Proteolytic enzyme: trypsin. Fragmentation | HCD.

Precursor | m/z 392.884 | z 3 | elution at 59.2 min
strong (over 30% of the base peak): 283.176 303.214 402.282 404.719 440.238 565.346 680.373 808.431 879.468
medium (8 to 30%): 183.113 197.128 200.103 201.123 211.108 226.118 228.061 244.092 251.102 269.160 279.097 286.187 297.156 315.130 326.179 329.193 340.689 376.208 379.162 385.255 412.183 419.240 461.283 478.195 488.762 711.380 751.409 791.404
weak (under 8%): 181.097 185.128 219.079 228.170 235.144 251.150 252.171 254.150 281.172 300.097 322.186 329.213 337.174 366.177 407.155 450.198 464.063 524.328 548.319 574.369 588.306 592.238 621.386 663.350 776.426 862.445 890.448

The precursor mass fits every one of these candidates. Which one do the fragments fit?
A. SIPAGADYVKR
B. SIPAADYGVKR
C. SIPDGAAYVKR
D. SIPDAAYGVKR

A fits best. Matched b and y fragment ions: 14 for A, 8 for B, 8 for C and 6 for D.

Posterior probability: 0.99
Peak identities: 303.21 is y2; 402.28 is y3; 565.35 is y4; 283.18 is y4++; 680.37 is y5; 340.69 is y5++; 751.41 is y6; 376.21 is y6++; 808.43 is y7; 404.72 is y7++; 879.47 is y8; 440.24 is y8++; 488.76 is y9++; 326.18 is y9+++; 201.12 is b2; 286.19 is y2-NH3; 385.26 is y3-NH3; 548.32 is y4-NH3; 663.35 is y5-NH3; 791.40 is y7-NH3; 862.45 is y8-NH3; 183.11 is b2-H2O; 200.10 is int(AGA); 226.12 is int(PAG); 228.17 is int(VK); 244.09 is int(GAD); 251.10 is int(DY-CO); 279.10 is int(DY); 297.16 is int(PAGA); 315.13 is int(AGAD); 407.16 is int(GADY); 412.18 is int(PAGAD)